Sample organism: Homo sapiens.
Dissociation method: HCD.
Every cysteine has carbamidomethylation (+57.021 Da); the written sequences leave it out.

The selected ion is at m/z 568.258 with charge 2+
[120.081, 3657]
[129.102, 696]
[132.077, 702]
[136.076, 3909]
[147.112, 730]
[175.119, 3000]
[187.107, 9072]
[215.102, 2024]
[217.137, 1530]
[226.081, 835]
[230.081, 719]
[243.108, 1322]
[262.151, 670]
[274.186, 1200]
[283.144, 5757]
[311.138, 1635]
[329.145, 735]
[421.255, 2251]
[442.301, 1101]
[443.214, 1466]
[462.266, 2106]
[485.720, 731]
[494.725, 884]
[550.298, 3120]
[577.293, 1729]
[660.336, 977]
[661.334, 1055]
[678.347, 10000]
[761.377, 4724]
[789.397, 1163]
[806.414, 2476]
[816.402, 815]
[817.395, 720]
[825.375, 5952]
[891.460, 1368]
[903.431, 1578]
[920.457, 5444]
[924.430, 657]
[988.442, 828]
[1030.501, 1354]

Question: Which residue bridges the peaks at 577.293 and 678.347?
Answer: That is a gap of 101.054, so it matches threonine (T) (residue mass 101.048).

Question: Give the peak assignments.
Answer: {"imm(F)": 120.081, "imm(Y)": 136.076, "y1": 175.119, "y2": 262.151, "a2": 283.144, "b2": 311.138, "y4": 462.266, "y8-H2O^2": 485.720, "y8^2": 494.725, "y5": 577.293, "y6-H2O": 660.336, "y6": 678.347, "y7-CH4SO": 761.377, "y7": 825.375, "y8": 988.442}

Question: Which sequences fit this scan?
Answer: FYM(ox)TDSISR (confidence 99%)

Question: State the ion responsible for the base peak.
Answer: The peak at m/z 678.347 is the ion y6, which here means the last 6 residues (TDSISR), charge 1+.

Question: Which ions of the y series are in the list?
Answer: y1, y2, y4, y5, y6, y7 and y8.

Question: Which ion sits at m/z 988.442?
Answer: The m/z 988.442 peak is y8, meaning the last 8 residues (YMTDSISR), charge 1+.

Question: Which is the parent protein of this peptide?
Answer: NADH-ubiquinone oxidoreductase 75 kDa subunit, mitochondrial (NDUFS1, P28331), residues 694 to 702.